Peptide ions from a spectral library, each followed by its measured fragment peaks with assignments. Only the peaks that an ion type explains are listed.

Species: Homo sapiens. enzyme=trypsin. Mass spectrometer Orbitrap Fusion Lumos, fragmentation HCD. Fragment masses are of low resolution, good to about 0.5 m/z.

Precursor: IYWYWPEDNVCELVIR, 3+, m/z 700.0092
159.04 (45) Imm-W
249.03 (14) a2
463.13 (21) b3
500.25 (23) y4
625.27 (15) b9-H2O(2+)
626.26 (30) b4
629.28 (17) y5
643.78 (23) y11(2+)
732.27 (100) y6
733.35 (35) y6 iso1
812.25 (23) b5
945.41 (12) y8
1060.40 (12) y9
1286.55 (16) y11
Certainty: 99%